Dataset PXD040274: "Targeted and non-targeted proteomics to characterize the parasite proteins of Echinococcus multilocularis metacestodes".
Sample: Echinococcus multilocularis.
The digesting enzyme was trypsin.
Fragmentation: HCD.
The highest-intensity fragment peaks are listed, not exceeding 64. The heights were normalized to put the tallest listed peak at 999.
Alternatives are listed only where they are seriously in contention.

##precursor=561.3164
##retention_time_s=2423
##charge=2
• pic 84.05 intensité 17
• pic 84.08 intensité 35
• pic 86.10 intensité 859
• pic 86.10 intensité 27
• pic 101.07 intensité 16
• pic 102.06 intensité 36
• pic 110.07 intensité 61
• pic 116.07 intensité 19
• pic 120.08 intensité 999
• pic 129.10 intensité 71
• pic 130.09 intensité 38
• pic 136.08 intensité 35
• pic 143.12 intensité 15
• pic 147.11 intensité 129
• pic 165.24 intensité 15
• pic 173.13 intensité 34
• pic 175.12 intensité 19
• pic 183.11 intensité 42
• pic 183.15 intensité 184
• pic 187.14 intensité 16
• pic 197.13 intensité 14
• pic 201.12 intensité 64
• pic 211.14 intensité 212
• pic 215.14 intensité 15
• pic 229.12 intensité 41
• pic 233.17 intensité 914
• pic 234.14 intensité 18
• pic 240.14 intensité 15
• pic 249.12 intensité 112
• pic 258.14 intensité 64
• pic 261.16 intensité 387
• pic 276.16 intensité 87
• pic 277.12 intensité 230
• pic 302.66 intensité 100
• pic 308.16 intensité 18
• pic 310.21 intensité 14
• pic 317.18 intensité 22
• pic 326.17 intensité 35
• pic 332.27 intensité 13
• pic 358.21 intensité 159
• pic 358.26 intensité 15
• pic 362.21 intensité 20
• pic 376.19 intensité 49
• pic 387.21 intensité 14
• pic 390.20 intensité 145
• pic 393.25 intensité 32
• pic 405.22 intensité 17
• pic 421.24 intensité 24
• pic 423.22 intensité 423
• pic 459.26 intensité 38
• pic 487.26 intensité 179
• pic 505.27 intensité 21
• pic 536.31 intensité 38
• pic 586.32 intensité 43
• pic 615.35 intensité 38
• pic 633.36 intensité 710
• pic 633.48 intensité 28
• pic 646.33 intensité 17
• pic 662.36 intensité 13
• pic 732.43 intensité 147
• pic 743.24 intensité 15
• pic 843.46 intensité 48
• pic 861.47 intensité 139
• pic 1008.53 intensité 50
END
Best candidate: FLPEVFELK [0.65]; or FLPEVFLEK [0.30]
These differ by one swap of neighbours.
Measured neutral mass: 1120.618 Da
Interpreted peaks for the first candidate:
84.05 → E-18 immonium
84.08 → K-17 immonium
86.10 → L/I immonium
102.06 → E immonium
120.08 → F immonium
129.10 → y1-18
130.09 → y1-17
147.11 → y1
183.15 → internal LP-28
201.12 → internal EV-28
211.14 → internal LP
229.12 → internal EV
233.17 → a2
249.12 → internal FE-28
261.16 → b2
277.12 → internal FE
308.16 → internal PEV-18
326.17 → internal PEV
358.21 → b3
376.19 → internal EVF
390.20 → internal FEL
459.26 → a4
487.26 → b4
536.31 → y4
586.32 → b5
843.46 → y7-18
861.47 → y7